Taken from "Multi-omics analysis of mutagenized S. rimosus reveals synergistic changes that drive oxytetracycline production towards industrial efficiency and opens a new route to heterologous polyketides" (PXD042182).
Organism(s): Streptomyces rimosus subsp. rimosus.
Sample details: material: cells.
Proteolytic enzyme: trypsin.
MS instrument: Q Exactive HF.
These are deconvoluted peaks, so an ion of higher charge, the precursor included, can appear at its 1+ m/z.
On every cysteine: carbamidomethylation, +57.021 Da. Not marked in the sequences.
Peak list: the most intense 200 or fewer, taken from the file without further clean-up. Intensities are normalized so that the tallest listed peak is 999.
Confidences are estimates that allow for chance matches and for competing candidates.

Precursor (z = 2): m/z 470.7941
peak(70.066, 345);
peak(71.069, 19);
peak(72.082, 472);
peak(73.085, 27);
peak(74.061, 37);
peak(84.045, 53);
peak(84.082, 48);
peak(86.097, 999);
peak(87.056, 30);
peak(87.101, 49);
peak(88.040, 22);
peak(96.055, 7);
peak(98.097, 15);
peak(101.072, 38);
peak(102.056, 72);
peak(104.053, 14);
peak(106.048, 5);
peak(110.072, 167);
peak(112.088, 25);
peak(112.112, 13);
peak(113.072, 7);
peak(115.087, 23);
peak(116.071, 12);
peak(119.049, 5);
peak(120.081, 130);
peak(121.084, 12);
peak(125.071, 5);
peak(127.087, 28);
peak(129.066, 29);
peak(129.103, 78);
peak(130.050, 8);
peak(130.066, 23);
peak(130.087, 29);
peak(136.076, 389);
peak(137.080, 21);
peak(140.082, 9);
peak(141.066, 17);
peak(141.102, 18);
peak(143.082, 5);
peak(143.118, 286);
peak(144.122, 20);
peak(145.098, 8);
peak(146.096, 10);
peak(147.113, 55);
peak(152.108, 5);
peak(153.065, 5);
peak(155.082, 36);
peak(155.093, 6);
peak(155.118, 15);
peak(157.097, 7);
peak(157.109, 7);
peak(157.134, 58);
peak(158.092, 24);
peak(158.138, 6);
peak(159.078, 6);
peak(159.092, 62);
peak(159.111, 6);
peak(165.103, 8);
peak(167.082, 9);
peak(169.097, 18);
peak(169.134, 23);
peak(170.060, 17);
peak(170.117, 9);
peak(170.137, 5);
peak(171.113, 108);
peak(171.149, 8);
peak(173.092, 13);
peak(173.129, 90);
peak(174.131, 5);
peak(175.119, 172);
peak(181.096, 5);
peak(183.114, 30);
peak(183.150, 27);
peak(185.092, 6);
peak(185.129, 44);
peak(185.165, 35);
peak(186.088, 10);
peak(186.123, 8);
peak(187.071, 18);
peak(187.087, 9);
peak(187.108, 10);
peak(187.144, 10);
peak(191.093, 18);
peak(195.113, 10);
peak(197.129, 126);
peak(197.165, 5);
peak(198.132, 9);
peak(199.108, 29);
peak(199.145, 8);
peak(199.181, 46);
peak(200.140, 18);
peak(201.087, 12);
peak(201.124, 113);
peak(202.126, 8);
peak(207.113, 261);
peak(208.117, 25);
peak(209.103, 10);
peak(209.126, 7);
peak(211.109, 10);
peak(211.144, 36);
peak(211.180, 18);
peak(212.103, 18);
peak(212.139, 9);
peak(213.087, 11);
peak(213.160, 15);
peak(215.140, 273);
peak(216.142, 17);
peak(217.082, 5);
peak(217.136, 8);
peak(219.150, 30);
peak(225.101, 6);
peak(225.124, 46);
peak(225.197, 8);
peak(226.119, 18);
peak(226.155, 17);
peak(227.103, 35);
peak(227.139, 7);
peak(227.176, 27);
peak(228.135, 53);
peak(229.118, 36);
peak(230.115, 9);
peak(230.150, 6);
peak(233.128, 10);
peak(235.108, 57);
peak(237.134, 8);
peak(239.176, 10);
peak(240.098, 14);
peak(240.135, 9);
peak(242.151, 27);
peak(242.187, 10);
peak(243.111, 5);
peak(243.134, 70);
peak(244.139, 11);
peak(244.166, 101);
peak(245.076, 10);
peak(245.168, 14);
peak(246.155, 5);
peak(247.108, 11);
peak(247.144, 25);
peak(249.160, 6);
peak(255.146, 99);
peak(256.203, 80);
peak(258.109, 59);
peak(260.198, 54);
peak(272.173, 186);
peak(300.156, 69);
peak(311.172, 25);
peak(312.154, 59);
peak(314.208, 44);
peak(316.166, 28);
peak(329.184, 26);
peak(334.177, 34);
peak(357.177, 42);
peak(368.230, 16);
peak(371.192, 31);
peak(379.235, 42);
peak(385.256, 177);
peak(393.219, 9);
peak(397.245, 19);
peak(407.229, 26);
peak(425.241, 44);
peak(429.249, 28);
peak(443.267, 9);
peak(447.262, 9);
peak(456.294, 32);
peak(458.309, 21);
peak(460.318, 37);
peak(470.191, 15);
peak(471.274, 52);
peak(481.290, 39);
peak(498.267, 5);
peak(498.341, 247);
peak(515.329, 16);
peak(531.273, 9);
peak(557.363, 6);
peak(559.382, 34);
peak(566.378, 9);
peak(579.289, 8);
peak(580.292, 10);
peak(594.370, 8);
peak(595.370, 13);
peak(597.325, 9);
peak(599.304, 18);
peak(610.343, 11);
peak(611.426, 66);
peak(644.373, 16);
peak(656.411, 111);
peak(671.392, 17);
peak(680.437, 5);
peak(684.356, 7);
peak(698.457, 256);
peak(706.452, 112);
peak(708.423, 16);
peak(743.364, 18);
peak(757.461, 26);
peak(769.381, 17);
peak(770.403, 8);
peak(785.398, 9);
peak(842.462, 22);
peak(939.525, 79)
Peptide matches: {"ELSLLLPR": 0.99}
Mass error: -1.8 ppm
Protein match: Phosphinothricin N-acetyltransferase (bar, A0ABY3ZBT8)
Residues: 34-41
Protein's organism: Streptomyces rimosus
Measured neutral mass: 939.574 Da
Order not shown by the fragments: E1-L2
Matched peaks:
70.066	imm. P
71.069	imm. P 13C
84.045	imm. E-H2O
86.097	imm. L/I
87.101	imm. L/I 13C
102.056	a1
112.088	imm. R-NH3
157.109	y1-H2O
158.092	y1-NH3
175.119	y1
215.140	a2
216.142	a2 13C
225.124	b2-H2O
243.134	b2
244.139	b2 13C
255.146	y2-NH3
272.173	y2
312.154	b3-H2O
314.208	LSL internal
368.230	y3-NH3
385.256	y3
425.241	b4-H2O
498.341	y4
611.426	y5
698.457	y6